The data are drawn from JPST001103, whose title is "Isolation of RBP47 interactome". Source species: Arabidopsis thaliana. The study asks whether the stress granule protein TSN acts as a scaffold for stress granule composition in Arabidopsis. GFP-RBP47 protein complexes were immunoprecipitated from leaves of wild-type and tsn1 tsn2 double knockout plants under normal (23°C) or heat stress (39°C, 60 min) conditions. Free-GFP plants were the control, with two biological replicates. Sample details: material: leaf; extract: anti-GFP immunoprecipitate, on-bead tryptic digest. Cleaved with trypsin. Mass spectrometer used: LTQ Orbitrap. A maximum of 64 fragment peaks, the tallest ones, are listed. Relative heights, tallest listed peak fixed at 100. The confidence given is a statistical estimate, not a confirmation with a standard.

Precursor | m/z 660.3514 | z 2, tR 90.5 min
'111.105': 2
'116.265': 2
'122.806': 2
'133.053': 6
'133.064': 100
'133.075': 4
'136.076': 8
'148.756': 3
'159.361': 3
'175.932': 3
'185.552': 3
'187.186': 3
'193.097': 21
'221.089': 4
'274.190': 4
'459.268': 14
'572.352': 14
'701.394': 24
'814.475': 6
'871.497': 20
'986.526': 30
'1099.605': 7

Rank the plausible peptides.
GYLDGLEIGQVR (confidence 0.99)

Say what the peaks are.
mz,ion
986.53,y9
701.39,y6
193.10,a2
871.50,y8
572.35,y5
459.27,y4
136.08,imm(Y)
1099.61,y10
814.48,y7
274.19,y2
221.09,b2

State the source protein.
ATP synthase subunit alpha, chloroplastic (atpA, P56757), residues 444 to 455.

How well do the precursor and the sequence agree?
Expected m/z 660.3513; deviation +0.1 ppm.

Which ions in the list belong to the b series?
b2.

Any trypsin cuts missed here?
Zero missed sites.